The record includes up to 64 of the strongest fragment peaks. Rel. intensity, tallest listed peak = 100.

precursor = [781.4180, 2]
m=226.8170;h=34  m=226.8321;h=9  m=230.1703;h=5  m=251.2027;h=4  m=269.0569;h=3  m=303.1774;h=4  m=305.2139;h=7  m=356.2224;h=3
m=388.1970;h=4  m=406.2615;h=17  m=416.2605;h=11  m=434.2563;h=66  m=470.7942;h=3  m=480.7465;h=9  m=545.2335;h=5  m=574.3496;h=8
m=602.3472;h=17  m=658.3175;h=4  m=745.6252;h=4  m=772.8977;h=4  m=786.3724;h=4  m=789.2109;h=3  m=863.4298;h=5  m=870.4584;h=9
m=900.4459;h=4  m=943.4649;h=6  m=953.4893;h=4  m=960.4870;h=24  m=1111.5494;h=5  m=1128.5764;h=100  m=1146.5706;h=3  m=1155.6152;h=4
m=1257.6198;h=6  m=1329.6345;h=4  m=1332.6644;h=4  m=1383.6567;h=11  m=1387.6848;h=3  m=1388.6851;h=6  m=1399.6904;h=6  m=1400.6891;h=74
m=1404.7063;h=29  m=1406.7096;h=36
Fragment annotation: y2 +QR = 303.1774, y3 +L = 416.2605, y8 = 863.4298, y9 +P = 960.4870, y9²⁺ = 480.7465, y11 +PA = 1128.5764, b1 +[TMTpro]-E = 434.2563, b3 +PA = 602.3472, b7 = 870.4584, b9 +FE = 1146.5706, y9-NH3 = 943.4649, y11-NH3 = 1111.5494, a1 = 406.2615, a3 = 574.3496, precursor-NH3²⁺ = 772.8977, internal-PGGGFE = 545.2335, cleaved tag = 305.2139
Suggested sequence: [TMTpro]-EPAPGGGFELQR (99%)
PTMs: a TMTpro tag on the N-terminus | Formula: C63[13C]7H109N17[15N]2O21 | Calculated mass: 1560.8221 Da | Share of listed intensity explained: 53% | Backbone bonds with an ion: 6 of 11 | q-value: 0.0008 | From protein: Zinc ribbon domain-containing protein (Bd3217, Q6MIE4) | Measured neutral mass: 1560.821 Da | Stretches of unproven order: P2-A3, F8-E9, Q11-R12

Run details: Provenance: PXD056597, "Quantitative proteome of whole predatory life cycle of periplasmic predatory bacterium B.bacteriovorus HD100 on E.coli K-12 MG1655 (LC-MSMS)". The sample was taken from Bdellovibrio bacteriovorus HD100. Recorded for this sample: strain: HD100 and K-12 MG1655; material: cell pellet; genotype: wild type; medium: Ca/HEPES buffer. Peptides were produced with trypsin as the protease. The mass spectrometer was Orbitrap Fusion Lumos.